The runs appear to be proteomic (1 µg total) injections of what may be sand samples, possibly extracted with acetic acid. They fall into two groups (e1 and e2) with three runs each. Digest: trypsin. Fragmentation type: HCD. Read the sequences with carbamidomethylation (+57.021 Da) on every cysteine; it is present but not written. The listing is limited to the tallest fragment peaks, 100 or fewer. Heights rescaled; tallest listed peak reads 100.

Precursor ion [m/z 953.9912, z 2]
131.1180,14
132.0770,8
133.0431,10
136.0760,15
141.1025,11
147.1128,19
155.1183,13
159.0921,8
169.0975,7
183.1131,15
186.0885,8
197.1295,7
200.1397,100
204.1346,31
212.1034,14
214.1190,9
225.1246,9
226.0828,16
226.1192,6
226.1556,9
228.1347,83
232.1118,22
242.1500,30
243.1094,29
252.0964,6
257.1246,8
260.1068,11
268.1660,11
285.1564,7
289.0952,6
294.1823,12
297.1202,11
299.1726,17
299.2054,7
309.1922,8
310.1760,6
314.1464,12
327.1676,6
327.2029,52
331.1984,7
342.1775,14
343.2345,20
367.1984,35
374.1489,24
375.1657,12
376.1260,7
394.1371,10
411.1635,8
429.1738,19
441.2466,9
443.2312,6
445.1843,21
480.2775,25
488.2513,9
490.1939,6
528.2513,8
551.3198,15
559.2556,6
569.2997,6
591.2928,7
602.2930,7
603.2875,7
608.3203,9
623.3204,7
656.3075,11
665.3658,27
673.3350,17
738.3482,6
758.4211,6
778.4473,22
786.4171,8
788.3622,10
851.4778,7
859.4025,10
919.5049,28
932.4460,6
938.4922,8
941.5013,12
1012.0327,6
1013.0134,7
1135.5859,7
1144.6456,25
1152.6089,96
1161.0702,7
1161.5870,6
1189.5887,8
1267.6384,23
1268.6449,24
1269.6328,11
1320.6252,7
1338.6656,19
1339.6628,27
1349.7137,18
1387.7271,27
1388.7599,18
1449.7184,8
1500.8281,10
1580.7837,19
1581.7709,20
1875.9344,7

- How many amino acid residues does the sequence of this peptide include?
  It contains 17 residues.

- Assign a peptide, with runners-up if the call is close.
  NLVNQADPNYLNALYGK
Certainty: very high

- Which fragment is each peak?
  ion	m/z
imm. Y	136.0760
y1	147.1128
int. NA	186.0885
a2	200.1397
y2	204.1346
int. PN	212.1034
int. VN	214.1190
b2	228.1347
int. NQ	243.1094
int. LNA	299.1726
a3	299.2054
b3-H2O	309.1922
b3-NH3	310.1760
int. NQA	314.1464
b3	327.2029
int. VNQ	342.1775
y3	367.1984
int. PNY	375.1657
int. NQAD	429.1738
b4	441.2466
y4	480.2775
int. PNYL	488.2513
int. DPNY	490.1939
y5	551.3198
b5	569.2997
int. PNYLN	602.2930
b6-NH3	623.3204
y6	665.3658
int. PNYLNA	673.3350
b7-NH3	738.3482
y7	778.4473
y8	941.5013
y10-NH3	1135.5859
y10	1152.6089
y11	1267.6384
y11+i	1268.6449
y12	1338.6656
y12+i	1339.6628
y13-NH3	1449.7184
y14	1580.7837

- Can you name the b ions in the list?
  b2, b3, b4 and b5.